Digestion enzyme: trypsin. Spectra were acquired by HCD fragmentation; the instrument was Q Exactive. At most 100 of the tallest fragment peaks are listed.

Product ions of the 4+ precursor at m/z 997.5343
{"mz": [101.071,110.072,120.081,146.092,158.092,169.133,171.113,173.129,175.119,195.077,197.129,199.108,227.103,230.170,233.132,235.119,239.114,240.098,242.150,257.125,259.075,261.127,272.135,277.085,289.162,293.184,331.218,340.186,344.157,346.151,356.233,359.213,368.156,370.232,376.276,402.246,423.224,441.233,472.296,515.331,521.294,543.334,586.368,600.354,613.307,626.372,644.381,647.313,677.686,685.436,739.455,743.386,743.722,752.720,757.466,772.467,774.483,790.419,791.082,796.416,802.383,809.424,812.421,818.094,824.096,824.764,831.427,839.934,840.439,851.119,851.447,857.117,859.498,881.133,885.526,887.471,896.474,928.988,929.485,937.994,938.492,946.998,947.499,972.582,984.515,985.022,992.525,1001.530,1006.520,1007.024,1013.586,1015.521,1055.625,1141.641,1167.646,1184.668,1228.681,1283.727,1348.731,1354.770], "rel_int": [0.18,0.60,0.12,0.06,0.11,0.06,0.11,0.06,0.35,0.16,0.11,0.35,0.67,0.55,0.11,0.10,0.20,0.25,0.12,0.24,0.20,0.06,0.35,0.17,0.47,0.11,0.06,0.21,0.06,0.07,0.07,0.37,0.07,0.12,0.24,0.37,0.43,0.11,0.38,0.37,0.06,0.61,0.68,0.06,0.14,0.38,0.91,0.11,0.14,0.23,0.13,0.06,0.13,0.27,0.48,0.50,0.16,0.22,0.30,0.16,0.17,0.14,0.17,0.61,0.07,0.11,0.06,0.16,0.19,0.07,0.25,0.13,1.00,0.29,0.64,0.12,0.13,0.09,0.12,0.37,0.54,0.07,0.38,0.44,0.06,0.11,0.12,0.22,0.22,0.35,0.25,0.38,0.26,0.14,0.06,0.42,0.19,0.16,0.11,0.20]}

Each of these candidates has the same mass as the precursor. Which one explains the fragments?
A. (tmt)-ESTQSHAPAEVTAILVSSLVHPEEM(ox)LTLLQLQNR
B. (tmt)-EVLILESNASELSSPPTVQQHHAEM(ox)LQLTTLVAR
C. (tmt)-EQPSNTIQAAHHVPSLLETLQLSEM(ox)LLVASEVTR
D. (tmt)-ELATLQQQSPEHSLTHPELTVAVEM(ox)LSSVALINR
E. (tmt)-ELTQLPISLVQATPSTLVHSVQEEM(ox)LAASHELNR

D, peptide (tmt)-ELATLQQQSPEHSLTHPELTVAVEM(ox)LSSVALINR.

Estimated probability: 99%
Annotation:
101.071: immonium Q
110.072: immonium H
158.092: y1-NH3
171.113: internal VA
175.119: y1
199.108: internal PE-CO
227.103: internal PE
230.170: tag ion
233.132: internal M(ox)L-CO
235.119: internal HP
239.114: internal TH
242.150: internal LQ
257.125: internal QQ
259.075: internal EM(ox)-H2O
261.127: internal M(ox)L
272.135: y2-NH3
277.085: internal EM(ox)
289.162: y2
331.218: a1
340.186: internal PEL
344.157: internal QQS
359.213: b1
402.246: y3
441.233: internal PELT
472.296: b2
515.331: y4
543.334: b3
586.368: y5
626.372: b4-H2O
644.381: b4
685.436: y6
739.455: b5-H2O
752.720: b18³⁺
757.466: b5
772.467: y7
790.419: b19³⁺
796.416: b12²⁺
824.096: b20³⁺
831.427: b13-NH3²⁺
839.934: b13²⁺
840.439: b13²⁺ isotope
857.117: b21³⁺
859.498: y8
885.526: b6
887.471: b14-H2O²⁺
896.474: b14²⁺
937.994: b15-H2O²⁺
938.492: b15-NH3²⁺
946.998: b15²⁺
972.582: y9
1006.520: b16-H2O²⁺
1007.024: b16-NH3²⁺
1013.586: b7
1015.521: b16²⁺
1055.625: y10-CH4SO
1141.641: b8
1184.668: y11-CH4SO
1228.681: b9
1283.727: y12-CH4SO
1354.770: y13-CH4SO